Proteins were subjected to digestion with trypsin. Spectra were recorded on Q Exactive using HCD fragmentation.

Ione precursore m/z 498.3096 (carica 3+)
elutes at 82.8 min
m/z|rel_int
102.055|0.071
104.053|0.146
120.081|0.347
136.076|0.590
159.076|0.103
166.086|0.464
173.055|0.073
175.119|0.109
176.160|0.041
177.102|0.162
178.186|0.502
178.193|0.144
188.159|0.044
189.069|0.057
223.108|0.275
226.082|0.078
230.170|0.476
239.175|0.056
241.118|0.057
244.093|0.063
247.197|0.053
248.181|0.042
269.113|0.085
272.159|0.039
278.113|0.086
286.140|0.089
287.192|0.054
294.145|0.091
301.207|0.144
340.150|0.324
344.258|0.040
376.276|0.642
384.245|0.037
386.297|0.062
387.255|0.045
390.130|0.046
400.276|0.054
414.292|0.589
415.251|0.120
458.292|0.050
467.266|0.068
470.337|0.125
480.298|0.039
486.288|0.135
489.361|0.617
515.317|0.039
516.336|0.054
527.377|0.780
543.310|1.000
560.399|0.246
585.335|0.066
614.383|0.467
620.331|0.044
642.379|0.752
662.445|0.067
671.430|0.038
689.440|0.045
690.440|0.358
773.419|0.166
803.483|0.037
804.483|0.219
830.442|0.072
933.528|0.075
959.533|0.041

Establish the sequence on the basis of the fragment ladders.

The precursor at m/z 498.3096, charge 3+, has a neutral mass of 1491.907 Da.

Stepping through the y ions from the C-terminus, beginning from water plus a proton (19.018):
y1 376.276: +357.258 = K(+229.16)
y2 489.361: +113.085 = L/I
y3 560.399: +71.038 = A
y4 689.440: +129.041 = E
y5 803.483: +114.043 = N
Step from the last y ion to MH+: 689.43 = a gap of unknown composition

Here is the b series, read from the N-terminus and starting from a proton (1.007):
b1 301.207: +300.200 = A with the terminal +229.16
b2 414.292: +113.085 = L/I
b3 527.377: +113.085 = L/I
b4 690.440: +163.063 = Y
b5 804.483: +114.043 = N
b6 933.528: +129.045 = E
Going from the last b ion to the whole peptide (MH+ minus water): 541.38 = a gap of unknown composition

The spectrum is assigned to [TMT6plex]-ALIYNEALK[TMT6plex], calculated mass 1491.907 Da. Telling L from I takes more than these masses.

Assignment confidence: near certain
Assignments:
102.055 → imm(E)
136.076 → imm(Y)
230.170 → tag ion
301.207 → b_1
376.276 → y_1
386.297 → a_2
414.292 → b_2
489.361 → y_2
527.377 → b_3
560.399 → y_3
662.445 → a_4
671.430 → y_4-H2O
689.440 → y_4
690.440 → b_4
803.483 → y_5
804.483 → b_5
933.528 → b_6